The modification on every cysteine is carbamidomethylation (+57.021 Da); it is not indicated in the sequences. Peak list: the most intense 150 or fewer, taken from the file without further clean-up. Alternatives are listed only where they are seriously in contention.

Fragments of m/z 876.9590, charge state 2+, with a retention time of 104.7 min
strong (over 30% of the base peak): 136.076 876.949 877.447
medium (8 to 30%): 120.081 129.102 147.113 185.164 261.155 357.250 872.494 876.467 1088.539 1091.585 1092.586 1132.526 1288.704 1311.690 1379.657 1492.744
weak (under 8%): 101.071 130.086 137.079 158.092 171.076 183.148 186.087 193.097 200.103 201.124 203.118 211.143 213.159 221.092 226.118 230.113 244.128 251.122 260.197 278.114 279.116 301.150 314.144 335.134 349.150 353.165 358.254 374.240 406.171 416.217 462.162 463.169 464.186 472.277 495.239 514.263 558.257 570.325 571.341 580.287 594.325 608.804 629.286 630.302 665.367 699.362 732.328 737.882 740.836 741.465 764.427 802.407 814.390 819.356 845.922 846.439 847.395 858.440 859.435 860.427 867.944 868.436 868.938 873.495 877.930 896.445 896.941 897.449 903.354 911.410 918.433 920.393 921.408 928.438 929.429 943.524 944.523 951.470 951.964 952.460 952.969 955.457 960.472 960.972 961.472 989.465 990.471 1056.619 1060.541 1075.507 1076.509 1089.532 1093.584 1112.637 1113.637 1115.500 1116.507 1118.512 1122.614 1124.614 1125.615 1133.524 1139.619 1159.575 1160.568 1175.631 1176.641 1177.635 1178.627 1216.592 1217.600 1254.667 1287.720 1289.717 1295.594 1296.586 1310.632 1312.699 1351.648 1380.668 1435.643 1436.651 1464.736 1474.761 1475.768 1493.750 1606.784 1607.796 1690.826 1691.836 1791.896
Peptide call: LREDDFAAAVAGYLNK
Confidence in the match: high, 90%
Molecular formula: C78H121N21O25
Calculated monoisotopic mass: 1751.8842 Da
Precursor mass error: +10.9 ppm
Matched intensity: 49%
Precursor neutral mass: 1751.903 Da
Order not fixed by the main ion series: L1-D4, F6-A7
Fragment assignments: 147.11 -> y(1); 261.16 -> y(2); 374.24 -> y(3); 594.33 -> y(5); 665.37 -> y(6); 764.43 -> y(7); 1124.61 -> y(11); 514.26 -> b(4); 629.29 -> b(5); 847.40 -> b(7); 918.43 -> b(8); 989.47 -> b(9); 495.24 -> b(9)++; 1088.54 -> b(10); 1159.58 -> b(11); 580.29 -> b(11)++; 1216.59 -> b(12); 608.80 -> b(12)++; 1379.66 -> b(13); 1492.74 -> b(14); 1606.78 -> b(15); 129.10 -> y(1)-H2O; 130.09 -> y(1)-NH3; 244.13 -> y(2)-NH3; 961.47 -> a(9); 1060.54 -> a(10); 867.94 -> prec-H2O++; 868.44 -> prec-NH3++; 876.95 -> prec++; 120.08 -> imm(F); 136.08 -> imm(Y); 137.08 -> imm(Y) 13C; 868.94 -> prec-NH3++ 13C; 877.45 -> prec++ 13C; 990.47 -> b(9) 13C; 1125.62 -> y(11) 13C; 1160.57 -> b(11) 13C; 1217.60 -> b(12) 13C; 1380.67 -> b(13) 13C; 1493.75 -> b(14) 13C; 1607.80 -> b(15) 13C

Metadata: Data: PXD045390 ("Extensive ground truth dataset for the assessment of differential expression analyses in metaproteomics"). Proteins were digested with trypsin. Spectra were recorded on Orbitrap Exploris 480 using HCD fragmentation.